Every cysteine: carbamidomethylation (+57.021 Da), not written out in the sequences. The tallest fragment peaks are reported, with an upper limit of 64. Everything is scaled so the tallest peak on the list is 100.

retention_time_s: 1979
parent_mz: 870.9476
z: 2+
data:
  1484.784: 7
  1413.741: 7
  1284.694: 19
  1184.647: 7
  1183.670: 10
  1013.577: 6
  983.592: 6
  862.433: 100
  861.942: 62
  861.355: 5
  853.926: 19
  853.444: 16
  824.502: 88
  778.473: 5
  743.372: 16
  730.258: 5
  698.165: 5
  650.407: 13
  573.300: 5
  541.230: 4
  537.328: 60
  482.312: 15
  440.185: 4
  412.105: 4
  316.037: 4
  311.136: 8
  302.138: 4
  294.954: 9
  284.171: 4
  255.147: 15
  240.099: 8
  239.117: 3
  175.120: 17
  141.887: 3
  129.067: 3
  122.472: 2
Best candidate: QQAETGNSFQLPHKR
Confidence in the match: 99%
Modified residues: none
Monoisotopic mass: 1739.8703 Da
Precursor error: +5.9 ppm
Explained intensity: 57%
Organism: Homo sapiens
Observed mass: 1739.881 Da
Peak labels: 175.120 y1 | 537.328 y4 | 650.407 y5 | 778.473 y6 | 1284.694 y11 | 1413.741 y12 | 1484.784 y13 | 239.117 b2-H2O | 240.099 b2-NH3 | 311.136 b3-NH3 | 440.185 b4-NH3 | 541.230 b5-NH3 | 861.942 prec-H2O 2+ | 862.433 prec-NH3 2+ | 302.138 internal AET

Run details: Biological source: Homo sapiens. How were the ions fragmented? By HCD.